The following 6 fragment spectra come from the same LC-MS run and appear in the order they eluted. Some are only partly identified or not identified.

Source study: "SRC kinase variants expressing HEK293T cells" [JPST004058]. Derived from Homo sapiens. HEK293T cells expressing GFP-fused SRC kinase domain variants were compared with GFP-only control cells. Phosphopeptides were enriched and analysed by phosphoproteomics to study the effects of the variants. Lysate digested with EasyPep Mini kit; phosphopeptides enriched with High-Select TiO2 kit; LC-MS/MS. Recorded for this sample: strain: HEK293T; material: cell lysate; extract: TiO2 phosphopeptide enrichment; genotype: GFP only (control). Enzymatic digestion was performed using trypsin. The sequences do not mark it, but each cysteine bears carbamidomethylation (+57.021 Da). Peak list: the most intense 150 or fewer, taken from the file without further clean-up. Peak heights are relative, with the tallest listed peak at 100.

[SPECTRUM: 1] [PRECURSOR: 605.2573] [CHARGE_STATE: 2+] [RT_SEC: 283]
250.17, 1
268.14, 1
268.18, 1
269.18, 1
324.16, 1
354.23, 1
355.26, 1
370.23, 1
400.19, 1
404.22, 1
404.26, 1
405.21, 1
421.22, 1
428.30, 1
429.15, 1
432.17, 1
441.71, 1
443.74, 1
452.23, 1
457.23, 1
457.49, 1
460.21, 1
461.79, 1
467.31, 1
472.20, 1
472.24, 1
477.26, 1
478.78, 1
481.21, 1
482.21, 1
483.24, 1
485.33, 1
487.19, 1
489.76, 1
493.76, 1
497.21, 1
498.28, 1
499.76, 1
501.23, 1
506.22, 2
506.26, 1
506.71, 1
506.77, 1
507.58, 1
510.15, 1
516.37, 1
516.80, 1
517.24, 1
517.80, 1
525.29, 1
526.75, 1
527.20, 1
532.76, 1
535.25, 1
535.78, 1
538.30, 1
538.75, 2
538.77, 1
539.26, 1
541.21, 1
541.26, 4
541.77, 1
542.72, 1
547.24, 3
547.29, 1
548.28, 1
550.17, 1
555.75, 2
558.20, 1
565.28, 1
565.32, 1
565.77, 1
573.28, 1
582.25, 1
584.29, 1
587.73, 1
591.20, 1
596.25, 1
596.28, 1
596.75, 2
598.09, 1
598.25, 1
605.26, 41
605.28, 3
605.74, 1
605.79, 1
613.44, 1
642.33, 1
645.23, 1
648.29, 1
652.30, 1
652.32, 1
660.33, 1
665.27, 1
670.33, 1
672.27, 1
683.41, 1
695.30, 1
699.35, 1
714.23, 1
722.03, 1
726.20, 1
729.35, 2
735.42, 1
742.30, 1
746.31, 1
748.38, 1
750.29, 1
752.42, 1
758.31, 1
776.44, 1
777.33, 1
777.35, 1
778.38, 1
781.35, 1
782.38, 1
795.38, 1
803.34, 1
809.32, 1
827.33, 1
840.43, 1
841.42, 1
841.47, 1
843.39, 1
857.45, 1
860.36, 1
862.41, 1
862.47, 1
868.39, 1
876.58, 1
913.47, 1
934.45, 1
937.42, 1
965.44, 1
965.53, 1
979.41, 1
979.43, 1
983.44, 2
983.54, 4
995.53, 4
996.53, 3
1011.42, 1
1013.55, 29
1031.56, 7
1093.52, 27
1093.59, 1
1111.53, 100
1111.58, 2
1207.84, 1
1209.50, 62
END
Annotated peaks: 1209.50 (prec), 605.26 (prec++), 547.24 (y5-H3PO4), 983.44 (y8-H3PO4), 596.75 (prec-NH3++), 596.25 (prec-H2O++), 354.23 (b3-H3PO4), 565.28 (b4), 827.33 (y7-H3PO4), 758.31 (y6), 937.42 (b8-H3PO4), 558.20 (y4), 645.23 (y5), 660.33 (y6-H3PO4), 781.35 (b6), 652.32 (b5), 429.15 (y3), 547.29 (b4-H2O), 541.21 (y8++), 268.18 (b2-NH3), 460.21 (y4-H3PO4), 467.31 (b4-H3PO4)
First choice: KRS(+79.97)ISES(+79.97)SR, probability 0.35 or KRS(+79.97)ISESS(+79.97)R, probability 0.35 or KRS(+79.97)IS(+79.97)ESSR, probability 0.20
Protein match: Pinin (PNN, Q9H307); Protein positions: 688-696

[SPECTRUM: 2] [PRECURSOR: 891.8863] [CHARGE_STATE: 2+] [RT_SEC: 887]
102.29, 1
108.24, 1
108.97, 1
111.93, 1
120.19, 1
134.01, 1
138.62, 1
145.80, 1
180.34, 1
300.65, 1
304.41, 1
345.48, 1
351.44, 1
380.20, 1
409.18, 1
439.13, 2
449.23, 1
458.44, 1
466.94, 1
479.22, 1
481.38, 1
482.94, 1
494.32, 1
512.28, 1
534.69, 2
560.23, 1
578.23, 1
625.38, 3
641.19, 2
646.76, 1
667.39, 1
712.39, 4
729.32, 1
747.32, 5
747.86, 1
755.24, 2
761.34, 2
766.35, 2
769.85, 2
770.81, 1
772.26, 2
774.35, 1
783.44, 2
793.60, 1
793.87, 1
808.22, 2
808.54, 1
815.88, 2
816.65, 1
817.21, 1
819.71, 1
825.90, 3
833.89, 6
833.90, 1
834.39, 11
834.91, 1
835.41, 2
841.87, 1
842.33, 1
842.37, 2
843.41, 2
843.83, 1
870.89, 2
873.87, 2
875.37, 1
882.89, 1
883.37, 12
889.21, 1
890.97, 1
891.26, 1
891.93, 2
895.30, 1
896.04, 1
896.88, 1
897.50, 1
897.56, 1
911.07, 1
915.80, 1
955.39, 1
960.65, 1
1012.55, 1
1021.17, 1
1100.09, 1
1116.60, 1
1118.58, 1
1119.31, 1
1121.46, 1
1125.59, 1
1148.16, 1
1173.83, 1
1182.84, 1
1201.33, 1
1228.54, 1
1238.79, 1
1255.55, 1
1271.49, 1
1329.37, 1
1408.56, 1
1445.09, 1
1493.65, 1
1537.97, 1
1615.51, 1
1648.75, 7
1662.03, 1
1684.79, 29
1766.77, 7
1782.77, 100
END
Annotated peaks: 1782.77 (prec), 883.37 (prec-NH3++), 747.32 (y13++), 712.39 (y6), 625.38 (y5), 769.85 (b15-H3PO4++), 755.24 (b7-NH3), 783.44 (y7), 772.26 (b7), 439.13 (b4-H2O), 641.19 (b6-NH3), 560.23 (b6-H3PO4), 882.89 (prec-H2O++), 897.50 (y8), 1493.65 (y13), 1408.56 (b13), 1271.49 (b12), 512.28 (y4), 1125.59 (y10)
First choice: TSTS(+79.97)NSNNNASLHEVK, probability 0.50 or TSTSNS(+79.97)NNNASLHEVK, probability 0.35
Protein match: Girdin (CCDC88A, Q3V6T2); Protein positions: 1593-1608

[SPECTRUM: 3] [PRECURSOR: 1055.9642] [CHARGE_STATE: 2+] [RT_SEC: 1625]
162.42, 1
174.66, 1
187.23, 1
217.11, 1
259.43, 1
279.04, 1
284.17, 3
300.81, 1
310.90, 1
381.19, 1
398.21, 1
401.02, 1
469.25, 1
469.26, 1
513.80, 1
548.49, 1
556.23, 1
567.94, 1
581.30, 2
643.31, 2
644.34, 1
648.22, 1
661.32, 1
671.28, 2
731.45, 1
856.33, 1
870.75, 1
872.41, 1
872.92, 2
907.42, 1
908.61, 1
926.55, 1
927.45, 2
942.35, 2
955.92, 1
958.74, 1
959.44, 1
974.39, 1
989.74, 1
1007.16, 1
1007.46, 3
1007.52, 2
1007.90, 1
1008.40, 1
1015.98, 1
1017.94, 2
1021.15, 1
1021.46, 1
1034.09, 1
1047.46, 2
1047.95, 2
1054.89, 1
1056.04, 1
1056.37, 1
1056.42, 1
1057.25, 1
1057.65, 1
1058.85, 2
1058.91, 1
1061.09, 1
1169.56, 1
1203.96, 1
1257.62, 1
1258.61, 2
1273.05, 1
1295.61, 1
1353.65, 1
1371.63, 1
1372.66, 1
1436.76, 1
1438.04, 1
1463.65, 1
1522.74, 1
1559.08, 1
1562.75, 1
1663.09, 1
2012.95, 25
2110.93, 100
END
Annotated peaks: 2110.93 (prec), 284.17 (y2), 643.31 (b7-H3PO4), 1047.46 (prec-NH3++), 942.35 (b9), 398.21 (b4-H3PO4), 872.41 (y17++), 469.25 (y5), 974.39 (b19-NH3++), 907.42 (y18-NH3++), 1169.56 (y11), 1353.65 (y13-NH3)
First choice: S(+79.97)LSQGSTNSNMLDVQGGAHK, probability 0.50 or SLS(+79.97)QGSTNSNMLDVQGGAHK, probability 0.25 or SLSQGSTNS(+79.97)NMLDVQGGAHK, probability 0.10
Protein match: Rap guanine nucleotide exchange factor 6 (RAPGEF6, Q8TEU7); Protein positions: 1068-1087

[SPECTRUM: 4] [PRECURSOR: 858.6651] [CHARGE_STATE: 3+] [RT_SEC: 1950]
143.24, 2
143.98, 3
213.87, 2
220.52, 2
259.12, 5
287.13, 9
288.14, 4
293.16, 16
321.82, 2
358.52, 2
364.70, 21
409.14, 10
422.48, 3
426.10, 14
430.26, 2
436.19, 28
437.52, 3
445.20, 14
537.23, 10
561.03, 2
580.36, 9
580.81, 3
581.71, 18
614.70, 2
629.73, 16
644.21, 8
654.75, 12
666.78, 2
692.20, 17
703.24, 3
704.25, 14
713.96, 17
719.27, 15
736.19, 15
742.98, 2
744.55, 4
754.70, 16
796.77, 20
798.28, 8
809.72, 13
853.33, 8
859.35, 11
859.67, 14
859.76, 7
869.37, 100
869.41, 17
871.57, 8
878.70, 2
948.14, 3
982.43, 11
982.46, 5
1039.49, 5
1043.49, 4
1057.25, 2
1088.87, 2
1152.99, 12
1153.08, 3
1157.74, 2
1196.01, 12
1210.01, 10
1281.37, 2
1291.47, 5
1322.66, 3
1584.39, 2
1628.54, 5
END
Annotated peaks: 869.37 (y7), 445.20 (b5), 287.13 (b3), 982.46 (y8), 1039.49 (y9), 288.14 (b3 M+1)
First choice: QASASYDS(+79.97)EEEEEGLPMSYDEK, probability 0.25 or QASAS(+79.97)YDSEEEEEGLPMSYDEK, probability 0.15 or QASASY(+79.97)DSEEEEEGLPMSYDEK, probability 0.15

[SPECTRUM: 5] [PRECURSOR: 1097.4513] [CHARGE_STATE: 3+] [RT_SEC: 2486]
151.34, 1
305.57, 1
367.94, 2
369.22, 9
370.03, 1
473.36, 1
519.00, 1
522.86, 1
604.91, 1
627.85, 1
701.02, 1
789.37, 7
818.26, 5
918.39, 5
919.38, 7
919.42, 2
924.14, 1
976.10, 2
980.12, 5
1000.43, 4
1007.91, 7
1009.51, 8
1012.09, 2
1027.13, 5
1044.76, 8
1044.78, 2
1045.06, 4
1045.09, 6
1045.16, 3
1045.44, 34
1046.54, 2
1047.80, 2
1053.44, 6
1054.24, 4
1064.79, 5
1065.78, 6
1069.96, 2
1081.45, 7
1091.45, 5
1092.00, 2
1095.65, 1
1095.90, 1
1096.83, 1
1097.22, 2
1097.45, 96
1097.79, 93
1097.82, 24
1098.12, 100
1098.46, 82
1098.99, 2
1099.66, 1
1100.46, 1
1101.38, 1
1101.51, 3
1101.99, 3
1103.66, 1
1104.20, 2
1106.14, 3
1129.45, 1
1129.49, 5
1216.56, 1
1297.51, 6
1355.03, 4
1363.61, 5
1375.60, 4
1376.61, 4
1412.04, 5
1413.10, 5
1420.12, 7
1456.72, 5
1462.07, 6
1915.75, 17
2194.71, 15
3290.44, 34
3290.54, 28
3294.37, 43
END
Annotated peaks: 1098.12 (prec+++ M+2), 1097.45 (prec+++), 1097.79 (prec+++ M+1), 1098.46 (prec+++ M+3), 1915.75 (y16), 369.22 (b4), 1007.91 (y17++), 1081.45 (y18++), 1091.45 (prec-H2O+++), 1064.79 (prec-H3PO4+++), 1376.61 (b13 M+1), 1000.43 (b10), 1375.60 (b13), 1101.99 (b21++), 1129.45 (b11)
First choice: ASPITNDGEDEFVPSDGLDKDEY(+79.97)TFS(+79.97)PGK, probability 0.30 or ASPITNDGEDEFVPSDGLDKDEYT(+79.97)FS(+79.97)PGK, probability 0.25

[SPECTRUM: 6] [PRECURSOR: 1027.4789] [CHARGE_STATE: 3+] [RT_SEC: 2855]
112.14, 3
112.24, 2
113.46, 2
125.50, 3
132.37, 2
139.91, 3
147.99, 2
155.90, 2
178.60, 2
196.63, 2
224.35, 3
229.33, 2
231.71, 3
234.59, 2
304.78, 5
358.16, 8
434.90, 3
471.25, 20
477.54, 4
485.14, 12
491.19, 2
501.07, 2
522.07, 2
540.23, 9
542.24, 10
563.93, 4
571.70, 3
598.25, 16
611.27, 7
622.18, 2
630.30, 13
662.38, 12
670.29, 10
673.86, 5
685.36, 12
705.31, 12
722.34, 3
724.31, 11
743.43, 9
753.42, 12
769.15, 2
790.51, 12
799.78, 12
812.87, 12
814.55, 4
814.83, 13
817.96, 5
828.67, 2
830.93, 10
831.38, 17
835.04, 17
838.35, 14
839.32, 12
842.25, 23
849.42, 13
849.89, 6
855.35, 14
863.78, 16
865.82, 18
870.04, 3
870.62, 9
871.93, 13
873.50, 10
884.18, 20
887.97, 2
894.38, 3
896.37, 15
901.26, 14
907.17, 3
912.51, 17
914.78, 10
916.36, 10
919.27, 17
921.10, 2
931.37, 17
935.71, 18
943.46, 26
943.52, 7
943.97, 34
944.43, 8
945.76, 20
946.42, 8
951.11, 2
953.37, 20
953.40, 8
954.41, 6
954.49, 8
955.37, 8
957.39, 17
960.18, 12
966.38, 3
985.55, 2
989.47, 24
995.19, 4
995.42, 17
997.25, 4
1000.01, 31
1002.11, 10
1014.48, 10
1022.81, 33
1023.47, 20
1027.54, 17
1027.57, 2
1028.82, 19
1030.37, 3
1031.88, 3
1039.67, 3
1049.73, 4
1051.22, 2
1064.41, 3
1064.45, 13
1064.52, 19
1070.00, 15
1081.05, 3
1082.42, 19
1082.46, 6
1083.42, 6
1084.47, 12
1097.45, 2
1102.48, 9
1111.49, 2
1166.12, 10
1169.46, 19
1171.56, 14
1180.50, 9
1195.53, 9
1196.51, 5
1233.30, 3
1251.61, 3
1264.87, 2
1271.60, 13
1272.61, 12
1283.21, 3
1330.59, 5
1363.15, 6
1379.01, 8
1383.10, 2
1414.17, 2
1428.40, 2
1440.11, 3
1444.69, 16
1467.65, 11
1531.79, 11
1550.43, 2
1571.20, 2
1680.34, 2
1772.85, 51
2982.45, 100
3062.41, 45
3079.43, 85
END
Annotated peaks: 1772.85 (b17), 953.37 (y8), 1082.42 (y9), 598.25 (y10++), 838.35 (y7), 1084.47 (b10-NH3), 724.31 (y6), 542.24 (b5), 670.29 (b6), 358.16 (b3), 1083.42 (y9 M+1), 1330.59 (b13), 1064.41 (y9-H2O)
First choice: VEEPSQCLASGTAISELIIEDNNAS(+79.97)PQK, probability 0.90
Modifications: phosphorylation on S25; Elemental formula: C125H207N34O52PS; Precursor mass error: +3.0 ppm; Share of listed intensity explained: 12%; Protein match: Telomere-associated protein RIF1 (RIF1, Q5UIP0); Protein positions: 2120-2147